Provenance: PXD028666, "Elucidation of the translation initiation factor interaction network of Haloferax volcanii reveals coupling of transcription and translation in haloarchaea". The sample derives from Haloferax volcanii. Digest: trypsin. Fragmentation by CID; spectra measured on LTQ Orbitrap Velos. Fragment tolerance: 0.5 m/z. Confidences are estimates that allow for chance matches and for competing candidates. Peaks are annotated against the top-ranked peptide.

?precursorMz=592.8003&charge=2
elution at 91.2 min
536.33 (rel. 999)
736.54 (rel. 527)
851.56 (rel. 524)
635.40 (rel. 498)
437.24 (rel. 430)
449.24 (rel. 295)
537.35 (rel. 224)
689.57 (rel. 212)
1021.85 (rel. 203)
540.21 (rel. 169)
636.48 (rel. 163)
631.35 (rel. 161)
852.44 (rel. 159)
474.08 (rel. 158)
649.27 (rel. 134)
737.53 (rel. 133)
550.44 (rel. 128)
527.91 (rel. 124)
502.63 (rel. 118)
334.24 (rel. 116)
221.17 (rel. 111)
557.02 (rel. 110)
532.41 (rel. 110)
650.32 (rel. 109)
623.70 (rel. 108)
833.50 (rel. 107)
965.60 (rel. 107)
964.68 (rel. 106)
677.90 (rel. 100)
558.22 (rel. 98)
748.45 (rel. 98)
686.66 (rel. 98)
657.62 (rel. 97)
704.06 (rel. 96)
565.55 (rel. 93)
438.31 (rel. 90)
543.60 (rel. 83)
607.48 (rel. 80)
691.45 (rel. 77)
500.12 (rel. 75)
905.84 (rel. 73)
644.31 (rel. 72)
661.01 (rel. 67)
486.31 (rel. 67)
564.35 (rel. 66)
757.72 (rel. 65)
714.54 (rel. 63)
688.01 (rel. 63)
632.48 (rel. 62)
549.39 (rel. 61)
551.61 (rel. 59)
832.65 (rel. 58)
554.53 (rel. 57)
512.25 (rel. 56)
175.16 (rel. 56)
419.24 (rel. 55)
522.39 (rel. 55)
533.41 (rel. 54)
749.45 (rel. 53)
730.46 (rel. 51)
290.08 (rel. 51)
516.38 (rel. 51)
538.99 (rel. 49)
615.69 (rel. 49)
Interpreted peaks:
mz,ion
175.16,y1
290.08,y2
437.24,y3
536.33,y4
635.40,y5
736.54,y6
851.56,y7
964.68,y8
221.17,b2
334.24,b3
449.24,b4
550.44,b5
649.27,b6
748.45,b7
419.24,y3-H2O
833.50,y7-H2O
631.35,b6-H2O
730.46,b7-H2O
522.39,a5
438.31,y3 13C
537.35,y4 13C
551.61,b5 13C
632.48,b6-H2O 13C
636.48,y5 13C
737.53,y6 13C
749.45,b7 13C
852.44,y7 13C
Possible peptides:
1. YGLDTVVFDR 0.99
Modifications: none; Monoisotopic mass: 1183.5873 Da; Precursor mass error: -1.1 ppm; Share of listed intensity explained: 62%; Backbone bonds with an ion: 8 of 9; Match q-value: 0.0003; Observed mass: 1183.586 Da